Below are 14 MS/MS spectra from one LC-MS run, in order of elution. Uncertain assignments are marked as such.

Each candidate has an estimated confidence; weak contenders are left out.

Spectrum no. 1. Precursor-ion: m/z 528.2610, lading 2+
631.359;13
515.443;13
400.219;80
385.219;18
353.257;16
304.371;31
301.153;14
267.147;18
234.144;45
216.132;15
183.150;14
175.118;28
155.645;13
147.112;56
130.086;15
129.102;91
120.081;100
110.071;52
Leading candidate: unassigned

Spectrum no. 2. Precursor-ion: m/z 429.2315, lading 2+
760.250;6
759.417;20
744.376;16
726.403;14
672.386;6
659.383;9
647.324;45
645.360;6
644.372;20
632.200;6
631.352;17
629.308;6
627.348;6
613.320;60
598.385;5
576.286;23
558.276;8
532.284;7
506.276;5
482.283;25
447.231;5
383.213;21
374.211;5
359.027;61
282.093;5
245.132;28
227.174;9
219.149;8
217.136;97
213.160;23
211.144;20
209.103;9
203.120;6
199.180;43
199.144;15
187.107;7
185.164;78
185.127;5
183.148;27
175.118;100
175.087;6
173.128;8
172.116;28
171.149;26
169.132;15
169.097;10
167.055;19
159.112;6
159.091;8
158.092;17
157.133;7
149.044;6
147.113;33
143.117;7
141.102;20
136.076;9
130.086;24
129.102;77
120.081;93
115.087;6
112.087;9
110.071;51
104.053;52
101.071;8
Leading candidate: MLMVHAR (0.75)
Ions assigned: M immonium 104.053 | H immonium 110.071 | R-NH3 immonium 112.087 | y1-NH3 158.092 | y1 175.118 | a2 217.136 | b2 245.132 | y3 383.213 | y4 482.283 | y5 613.320 | y6 726.403

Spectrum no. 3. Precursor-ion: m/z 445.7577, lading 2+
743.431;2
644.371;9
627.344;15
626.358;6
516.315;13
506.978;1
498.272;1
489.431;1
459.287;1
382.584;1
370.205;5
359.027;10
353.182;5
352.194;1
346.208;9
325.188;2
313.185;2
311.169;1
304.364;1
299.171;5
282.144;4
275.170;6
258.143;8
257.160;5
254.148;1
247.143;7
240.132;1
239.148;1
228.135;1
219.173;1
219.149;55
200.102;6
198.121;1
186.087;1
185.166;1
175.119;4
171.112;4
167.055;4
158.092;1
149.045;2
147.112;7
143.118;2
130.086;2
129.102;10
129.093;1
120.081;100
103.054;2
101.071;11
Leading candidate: FVQGLAQK (0.99)
Mass error: -1.5 ppm; Matched intensity: 83%
Ions assigned: Q immonium 101.071 | F immonium 120.081 | y1-H2O 129.102 | y1-NH3 130.086 | int. GL-CO 143.118 | y1 147.112 | int. QG-CO 158.092 | int. GL 171.112 | int. QG 186.087 | int. AQ 200.102 | a2 219.149 | int. VQ 228.135 | b2 247.143 | y2-H2O 257.160 | y2-NH3 258.143 | y2 275.170 | int. QGL 299.171 | int. LAQ 313.185 | y3 346.208 | int. QGLA 370.205 | y4 459.287 | y5 516.315 | y6-NH3 627.344 | y6 644.371 | y7 743.431

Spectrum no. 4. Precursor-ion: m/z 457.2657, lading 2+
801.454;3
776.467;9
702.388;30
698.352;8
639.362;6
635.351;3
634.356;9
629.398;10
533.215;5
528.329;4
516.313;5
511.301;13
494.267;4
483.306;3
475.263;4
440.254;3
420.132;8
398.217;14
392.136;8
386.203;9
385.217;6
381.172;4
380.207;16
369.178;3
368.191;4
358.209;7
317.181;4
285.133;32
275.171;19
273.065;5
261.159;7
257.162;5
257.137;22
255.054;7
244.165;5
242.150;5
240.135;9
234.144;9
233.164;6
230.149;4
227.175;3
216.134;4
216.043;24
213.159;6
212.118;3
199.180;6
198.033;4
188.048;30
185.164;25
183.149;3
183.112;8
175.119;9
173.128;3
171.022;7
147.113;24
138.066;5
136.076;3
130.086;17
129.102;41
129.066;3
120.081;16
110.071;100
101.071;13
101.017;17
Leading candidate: HFILVER (0.75)
Ions assigned: H immonium 110.071 | F immonium 120.081 | y1 175.119 | a2 257.137 | b2 285.133 | b3-H2O 380.207 | y3-H2O 385.217 | y3-NH3 386.203 | b3 398.217 | a4 483.306 | b4 511.301 | y4 516.313 | y5 629.398 | y6 776.467

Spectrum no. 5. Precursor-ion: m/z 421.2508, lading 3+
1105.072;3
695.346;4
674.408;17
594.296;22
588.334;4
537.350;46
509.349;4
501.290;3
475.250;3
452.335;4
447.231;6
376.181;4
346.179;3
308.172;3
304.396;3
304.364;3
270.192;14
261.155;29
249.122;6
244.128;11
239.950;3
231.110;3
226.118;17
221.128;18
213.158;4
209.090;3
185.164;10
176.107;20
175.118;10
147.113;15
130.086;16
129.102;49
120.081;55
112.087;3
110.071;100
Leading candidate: RLPLGHLVDNK (0.99)
Mass error: +0.3 ppm; Matched intensity: 65%; Protein: Serine/threonine-protein phosphatase (PCOR1329_LOCUS66349, A0ABN9WG58)
Ions assigned: H immonium 110.071 | R-NH3 immonium 112.087 | y1-H2O 129.102 | y1-NH3 130.086 | y1 147.113 | b3-H2O++ 175.118 | int. LV-CO 185.164 | int. LV 213.158 | y2-NH3 244.128 | y2 261.155 | b2 270.192 | int. LGH 308.172 | y3 376.181 | y4 475.250 | b5 537.350 | y5 588.334 | b6 674.408

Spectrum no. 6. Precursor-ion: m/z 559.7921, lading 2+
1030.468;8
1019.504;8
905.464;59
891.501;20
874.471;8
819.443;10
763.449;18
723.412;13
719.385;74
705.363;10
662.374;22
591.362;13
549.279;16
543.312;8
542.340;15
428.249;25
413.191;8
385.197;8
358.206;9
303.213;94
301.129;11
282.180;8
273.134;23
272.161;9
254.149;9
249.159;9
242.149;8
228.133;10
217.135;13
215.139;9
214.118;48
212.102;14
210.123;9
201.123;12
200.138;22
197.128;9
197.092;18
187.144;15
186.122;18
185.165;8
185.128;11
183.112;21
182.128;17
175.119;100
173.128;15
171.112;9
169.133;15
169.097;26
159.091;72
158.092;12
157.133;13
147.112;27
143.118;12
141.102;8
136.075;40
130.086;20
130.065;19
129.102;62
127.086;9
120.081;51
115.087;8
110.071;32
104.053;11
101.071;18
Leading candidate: VNWGIMDKR (0.70); or VNWGLMDKR (0.30)
Ions assigned (top candidate): M immonium 104.053 | int. GI-CO 143.118 | y1-NH3 158.092 | W immonium 159.091 | int. GI 171.112 | y1 175.119 | a2 186.122 | b2-NH3 197.092 | b2 214.118 | int. NW-CO 273.134 | int. NW 301.129 | y2 303.213 | y4 549.279 | y6 719.385 | y7 905.464 | y8 1019.504

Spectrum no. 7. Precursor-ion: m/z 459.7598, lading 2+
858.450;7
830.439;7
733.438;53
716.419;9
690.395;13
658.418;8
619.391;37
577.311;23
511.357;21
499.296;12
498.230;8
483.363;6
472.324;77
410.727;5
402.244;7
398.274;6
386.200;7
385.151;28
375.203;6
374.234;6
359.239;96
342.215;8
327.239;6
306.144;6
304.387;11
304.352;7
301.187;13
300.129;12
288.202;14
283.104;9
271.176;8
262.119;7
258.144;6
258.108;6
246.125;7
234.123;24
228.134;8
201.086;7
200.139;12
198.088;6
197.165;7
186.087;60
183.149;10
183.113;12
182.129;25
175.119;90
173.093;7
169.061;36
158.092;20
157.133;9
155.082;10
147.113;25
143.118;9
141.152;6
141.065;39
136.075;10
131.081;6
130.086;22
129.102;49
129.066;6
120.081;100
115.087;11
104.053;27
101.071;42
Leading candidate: no peptide assigned

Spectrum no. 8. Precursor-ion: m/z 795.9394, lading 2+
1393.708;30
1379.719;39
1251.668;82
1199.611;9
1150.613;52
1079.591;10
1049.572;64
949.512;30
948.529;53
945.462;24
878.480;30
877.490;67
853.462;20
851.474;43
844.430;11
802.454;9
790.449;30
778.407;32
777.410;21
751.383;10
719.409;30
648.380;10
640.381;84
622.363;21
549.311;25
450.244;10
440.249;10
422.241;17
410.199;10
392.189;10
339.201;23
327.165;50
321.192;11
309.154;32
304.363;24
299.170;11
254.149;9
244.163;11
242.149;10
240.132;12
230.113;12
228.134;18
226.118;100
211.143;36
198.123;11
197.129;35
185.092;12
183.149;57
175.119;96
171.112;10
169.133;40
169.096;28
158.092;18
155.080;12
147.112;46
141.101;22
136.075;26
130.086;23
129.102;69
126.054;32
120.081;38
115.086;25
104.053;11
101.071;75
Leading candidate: no peptide assigned

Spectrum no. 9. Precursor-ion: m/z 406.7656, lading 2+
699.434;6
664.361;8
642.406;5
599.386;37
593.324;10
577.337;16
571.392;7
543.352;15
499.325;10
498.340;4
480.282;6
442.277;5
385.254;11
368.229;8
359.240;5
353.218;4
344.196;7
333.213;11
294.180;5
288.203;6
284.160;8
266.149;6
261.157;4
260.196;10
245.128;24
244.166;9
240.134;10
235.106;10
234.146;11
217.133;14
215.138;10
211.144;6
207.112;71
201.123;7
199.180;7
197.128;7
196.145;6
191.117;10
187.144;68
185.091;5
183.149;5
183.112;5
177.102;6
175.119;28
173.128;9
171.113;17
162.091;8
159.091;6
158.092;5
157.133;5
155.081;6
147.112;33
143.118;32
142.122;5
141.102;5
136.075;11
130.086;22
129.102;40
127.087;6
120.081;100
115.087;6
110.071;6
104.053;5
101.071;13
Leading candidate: VAAITPIK (0.50)
Ions assigned: y1-H2O 129.102 | y1-NH3 130.086 | a2 143.118 | y1 147.112 | b2 171.113 | y2 260.196 | y6 642.406

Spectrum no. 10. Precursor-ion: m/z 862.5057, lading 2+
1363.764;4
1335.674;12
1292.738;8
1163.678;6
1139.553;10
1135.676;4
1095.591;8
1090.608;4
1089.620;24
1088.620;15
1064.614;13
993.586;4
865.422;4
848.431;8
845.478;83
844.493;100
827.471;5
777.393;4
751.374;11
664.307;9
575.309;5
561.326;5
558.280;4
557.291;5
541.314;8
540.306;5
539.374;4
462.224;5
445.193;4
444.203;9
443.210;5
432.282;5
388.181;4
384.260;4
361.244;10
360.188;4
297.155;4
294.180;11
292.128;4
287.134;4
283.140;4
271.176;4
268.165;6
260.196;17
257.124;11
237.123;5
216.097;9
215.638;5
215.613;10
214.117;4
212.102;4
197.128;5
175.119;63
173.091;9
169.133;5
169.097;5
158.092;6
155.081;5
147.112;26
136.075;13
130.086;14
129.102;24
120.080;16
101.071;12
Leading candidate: RIVAVTGPQAAVEATLK (0.98)
Mass error: -1.4 ppm; Matched intensity: 21%; Protein: Alanine--tRNA ligase (PCOR1329_LOCUS26152, A0ABN9S382)
Ions assigned: Q immonium 101.071 | y1-H2O 129.102 | y1-NH3 130.086 | y1 147.112 | y2 260.196 | y3 361.244 | y4 432.282 | b5 539.374 | y5 561.326 | b10 993.586 | b11 1064.614 | b12 1163.678 | b13 1292.738 | b14 1363.764

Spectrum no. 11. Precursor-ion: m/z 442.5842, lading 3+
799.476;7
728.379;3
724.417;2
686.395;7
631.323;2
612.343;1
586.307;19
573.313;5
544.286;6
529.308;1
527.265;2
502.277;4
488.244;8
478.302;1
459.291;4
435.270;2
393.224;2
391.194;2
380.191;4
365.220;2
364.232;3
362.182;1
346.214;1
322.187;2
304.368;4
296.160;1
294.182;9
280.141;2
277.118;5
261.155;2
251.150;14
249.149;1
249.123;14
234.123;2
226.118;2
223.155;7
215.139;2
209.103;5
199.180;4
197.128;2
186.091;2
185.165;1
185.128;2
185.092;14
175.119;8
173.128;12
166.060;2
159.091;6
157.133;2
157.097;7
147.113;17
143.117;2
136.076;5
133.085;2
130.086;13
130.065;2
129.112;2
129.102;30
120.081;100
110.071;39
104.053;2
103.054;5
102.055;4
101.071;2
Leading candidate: FELHLLAHAFK (0.99)
Mass error: +1.2 ppm; Matched intensity: 67%; Protein: B30.2/SPRY domain-containing protein (PCOR1329_LOCUS33903, A0ABN9SZ08)
Ions assigned: E immonium 102.055 | H immonium 110.071 | F immonium 120.081 | y1-H2O 129.102 | y1-NH3 130.086 | y1 147.113 | int. LA-CO 157.133 | int. LA 185.128 | int. AH 209.103 | int. LH-CO 223.155 | a2 249.123 | int. LH 251.150 | b2 277.118 | int. AHA 280.141 | y2 294.182 | int. LAH 322.187 | int. ELH-H2O 362.182 | int. LHL 364.232 | y3 365.220 | int. ELH 380.191 | int. LAHA 393.224 | int. HLLA 435.270 | y4 502.277 | b4 527.265 | y5 573.313 | y6 686.395 | y7 799.476

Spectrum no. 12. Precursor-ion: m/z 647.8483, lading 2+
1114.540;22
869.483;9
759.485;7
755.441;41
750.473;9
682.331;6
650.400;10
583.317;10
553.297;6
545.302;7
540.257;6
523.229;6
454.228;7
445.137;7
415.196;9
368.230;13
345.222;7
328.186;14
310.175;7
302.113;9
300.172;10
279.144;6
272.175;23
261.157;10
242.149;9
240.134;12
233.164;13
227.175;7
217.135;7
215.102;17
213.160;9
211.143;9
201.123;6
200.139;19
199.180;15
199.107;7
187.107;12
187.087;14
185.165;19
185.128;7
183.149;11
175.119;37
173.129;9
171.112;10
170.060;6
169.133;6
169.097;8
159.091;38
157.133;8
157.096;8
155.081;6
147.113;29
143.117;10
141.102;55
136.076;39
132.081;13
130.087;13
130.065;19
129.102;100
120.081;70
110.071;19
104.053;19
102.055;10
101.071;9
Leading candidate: (pyro)-QKWNPLAEIGR (0.80)
Ions assigned: Q immonium 101.071 | E immonium 102.055 | W immonium 159.091 | y1 175.119 | b2 240.134 | y3 345.222 | b4-NH3 523.229 | b4 540.257 | y5 545.302 | y7 755.441 | y8 869.483

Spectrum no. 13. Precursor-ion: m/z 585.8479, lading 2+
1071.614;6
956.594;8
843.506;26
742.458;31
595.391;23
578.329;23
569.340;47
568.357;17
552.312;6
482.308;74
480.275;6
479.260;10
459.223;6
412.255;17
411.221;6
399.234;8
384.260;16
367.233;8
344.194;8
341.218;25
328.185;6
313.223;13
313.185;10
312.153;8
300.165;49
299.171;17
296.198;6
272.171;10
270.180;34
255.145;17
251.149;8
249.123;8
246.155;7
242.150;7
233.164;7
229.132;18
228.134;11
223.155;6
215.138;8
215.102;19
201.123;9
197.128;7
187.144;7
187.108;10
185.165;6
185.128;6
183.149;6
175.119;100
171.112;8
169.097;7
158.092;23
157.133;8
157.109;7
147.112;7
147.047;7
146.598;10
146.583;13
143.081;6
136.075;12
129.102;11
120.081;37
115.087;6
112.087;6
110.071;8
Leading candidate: VDLTFIPLPR (0.99)
Mass error: +0.3 ppm; Matched intensity: 45%; Protein: Beta-galactosidase (PCOR1329_LOCUS37631, A0ABN9TBW8)
Ions assigned: R-NH3 immonium 112.087 | F immonium 120.081 | y1-H2O 157.109 | y1-NH3 158.092 | y1 175.119 | a2 187.108 | int. LT-CO 187.144 | int. LT-H2O 197.128 | b2 215.102 | int. LT 215.138 | int. TF 249.123 | y2-NH3 255.145 | y2 272.171 | b3 328.185 | b4-H2O 411.221 | y4 482.308 | y5 595.391 | y6 742.458 | y7 843.506 | y8 956.594 | y9 1071.614

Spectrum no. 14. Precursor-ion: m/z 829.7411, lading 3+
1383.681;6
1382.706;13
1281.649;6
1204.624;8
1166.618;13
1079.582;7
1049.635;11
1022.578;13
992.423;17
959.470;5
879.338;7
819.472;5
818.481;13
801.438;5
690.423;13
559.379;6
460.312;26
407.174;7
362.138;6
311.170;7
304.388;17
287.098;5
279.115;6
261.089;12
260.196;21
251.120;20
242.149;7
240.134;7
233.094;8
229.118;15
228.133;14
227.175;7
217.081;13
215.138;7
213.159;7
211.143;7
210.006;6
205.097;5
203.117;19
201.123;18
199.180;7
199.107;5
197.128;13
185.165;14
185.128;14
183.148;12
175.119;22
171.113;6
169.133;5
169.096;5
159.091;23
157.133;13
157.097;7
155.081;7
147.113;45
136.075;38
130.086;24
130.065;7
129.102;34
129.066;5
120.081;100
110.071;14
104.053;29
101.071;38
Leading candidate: FMQWDGNILTDSGGFQMVSLLK (0.99)
Mass error: +1.6 ppm; Matched intensity: 63%; Protein: Queuine tRNA-ribosyltransferase catalytic subunit 1 (PCOR1329_LOCUS70709, A0ABN9WUJ4)
Ions assigned: Q immonium 101.071 | M immonium 104.053 | F immonium 120.081 | y1-H2O 129.102 | y1-NH3 130.086 | y1 147.113 | W immonium 159.091 | int. LT-H2O 197.128 | int. IL-CO 199.180 | int. SL 201.123 | int. GF 205.097 | int. LT 215.138 | int. TD 217.081 | int. IL 227.175 | int. NI 228.133 | a2 251.120 | y2 260.196 | b2 279.115 | int. DGN 287.098 | b3 407.174 | y4 460.312 | y5 559.379 | y6 690.423 | y7 818.481 | b7 879.338 | b8 992.423 | y9 1022.578 | y10 1079.582 | y11 1166.618 | y12 1281.649 | y13 1382.706

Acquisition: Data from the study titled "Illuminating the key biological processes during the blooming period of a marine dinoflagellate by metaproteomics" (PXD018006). In terms of species, the sample is from Prorocentrum donghaiense. Conditions of this sample: material: cells (field phytoplankton); setting: coastal sea, dinoflagellate bloom area; extract: tryptic peptides, high-pH reversed-phase fraction. The digest was prepared with trypsin. The peptide ions were fragmented by HCD; the mass spectrometer was Q Exactive HF.